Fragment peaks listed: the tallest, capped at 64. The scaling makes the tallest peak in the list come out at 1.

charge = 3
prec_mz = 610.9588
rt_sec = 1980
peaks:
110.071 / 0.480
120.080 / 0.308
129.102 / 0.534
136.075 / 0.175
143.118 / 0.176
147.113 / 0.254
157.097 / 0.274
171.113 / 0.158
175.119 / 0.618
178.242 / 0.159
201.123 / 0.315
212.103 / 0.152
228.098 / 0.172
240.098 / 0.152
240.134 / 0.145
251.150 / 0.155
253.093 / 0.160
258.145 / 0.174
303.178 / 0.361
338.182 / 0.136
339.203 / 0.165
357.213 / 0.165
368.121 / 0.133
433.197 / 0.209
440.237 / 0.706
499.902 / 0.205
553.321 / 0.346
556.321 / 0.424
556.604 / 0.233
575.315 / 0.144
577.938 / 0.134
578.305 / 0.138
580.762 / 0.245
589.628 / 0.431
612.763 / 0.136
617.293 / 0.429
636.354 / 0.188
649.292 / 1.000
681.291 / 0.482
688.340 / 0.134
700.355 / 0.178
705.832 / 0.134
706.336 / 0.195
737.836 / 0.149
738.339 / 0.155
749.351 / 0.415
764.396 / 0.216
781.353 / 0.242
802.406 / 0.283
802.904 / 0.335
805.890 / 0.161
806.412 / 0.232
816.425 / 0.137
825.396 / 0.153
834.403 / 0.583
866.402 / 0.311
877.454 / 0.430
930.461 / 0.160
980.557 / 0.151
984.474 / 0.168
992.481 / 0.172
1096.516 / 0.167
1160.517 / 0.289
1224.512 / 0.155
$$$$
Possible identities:
1) VGLSLHDDFM(ox)M(ox)LHQR, probability 99%
Molecular formula: C78H123N23O24S2; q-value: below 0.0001; Order not shown by the fragments: D7-F9
Labelled peaks:
110.071 imm H
120.080 imm F
129.102 a2
157.097 b2
175.119 y1
240.134 int(GLS-H2O)
258.145 int(GLS)
303.178 y2
338.182 int(SLH)
339.203 b4-H2O
357.213 b4
368.121 int(HDD)
440.237 y3
553.321 y4
577.938 y14+++
580.762 y9-CH4SO++
589.628 prec-CH4SO+++
612.763 y9++
636.354 y5-CH4SO
649.292 y10-CH4SO++
681.291 y10++
700.355 y5
705.832 y11-CH4SO++
706.336 y11-CH4SO++ iso1
737.836 y11++
738.339 y11++ iso1
749.351 y12-CH4SO++
781.353 y12++
834.403 y14-CH4SO++
866.402 y14++
930.461 y7-CH4SO
984.474 b9
1160.517 y9-CH4SO
1224.512 y9

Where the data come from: Sample from Prevotella intermedia ATCC 25611 = DSM 20706. The sample: strain: ATCC 25611; medium: brain-heart infusion and tryptic soy broth with hemin, vitamin K and cysteine; time: 24 h growth. The sample was digested using trypsin. The spectra were recorded on Orbitrap Fusion Lumos.